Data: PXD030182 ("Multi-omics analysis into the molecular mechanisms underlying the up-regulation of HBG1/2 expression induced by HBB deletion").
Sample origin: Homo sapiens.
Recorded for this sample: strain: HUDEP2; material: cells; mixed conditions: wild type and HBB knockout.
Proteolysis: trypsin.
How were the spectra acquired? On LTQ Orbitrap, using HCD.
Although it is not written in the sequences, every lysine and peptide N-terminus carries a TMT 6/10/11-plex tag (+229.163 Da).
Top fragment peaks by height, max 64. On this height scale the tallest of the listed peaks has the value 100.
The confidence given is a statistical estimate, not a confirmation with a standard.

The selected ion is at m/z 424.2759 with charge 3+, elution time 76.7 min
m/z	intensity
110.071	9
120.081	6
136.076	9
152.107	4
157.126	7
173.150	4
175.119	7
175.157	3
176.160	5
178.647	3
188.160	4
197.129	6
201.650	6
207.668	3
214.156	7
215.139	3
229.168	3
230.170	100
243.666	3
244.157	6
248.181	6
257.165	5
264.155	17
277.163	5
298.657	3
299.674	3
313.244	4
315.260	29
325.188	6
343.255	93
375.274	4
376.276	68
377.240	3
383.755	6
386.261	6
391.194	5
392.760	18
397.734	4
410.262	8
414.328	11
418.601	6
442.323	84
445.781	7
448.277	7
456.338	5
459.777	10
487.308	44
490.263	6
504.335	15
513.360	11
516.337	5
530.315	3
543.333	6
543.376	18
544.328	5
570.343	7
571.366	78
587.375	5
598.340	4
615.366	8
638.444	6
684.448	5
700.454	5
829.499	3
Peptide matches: {"LVELT[Dehydrated]QK": "highly likely, 90%"}
PTMs: dehydration on T5
Molecular formula: C53[13C]8H105N11[15N]2O15
Intensity explained: 69%
Cleavages seen: 6 of 6
Measured neutral mass: 1269.806 Da
Peaks accounted for:
110.071	9	?
120.081	6	?
136.076	9	?
152.107	4	?
157.126	7	?
173.150	4	?
175.119	7	?
175.157	3	?
176.160	5	?
178.647	3	?
188.160	4	?
197.129	6	internal LT[Dehydrated]
201.650	6	?
207.668	3	?
214.156	7	?
215.139	3	?
229.168	3	?
230.170	100	intact tag
243.666	3	?
244.157	6	y2-NH3²⁺
248.181	6	?
257.165	5	?
264.155	17	?
277.163	5	?
298.657	3	?
299.674	3	?
313.244	4	?
315.260	29	a1
325.188	6	internal LT[Dehydrated]Q
343.255	93	b1
375.274	4	?
376.276	68	y1
377.240	3	?
383.755	6	?
386.261	6	?
391.194	5	?
392.760	18	?
397.734	4	?
410.262	8	?
414.328	11	a2
418.601	6	prec-NH3³⁺
442.323	84	b2
445.781	7	?
448.277	7	?
456.338	5	?
459.777	10	?
487.308	44	y2-NH3
490.263	6	?
504.335	15	y2
513.360	11	?
516.337	5	?
530.315	3	?
543.333	6	?
543.376	18	a3
544.328	5	?
570.343	7	y3-NH3
571.366	78	b3
587.375	5	y3
598.340	4	?
615.366	8	?
638.444	6	?
684.448	5	b4
700.454	5	y4
829.499	3	y5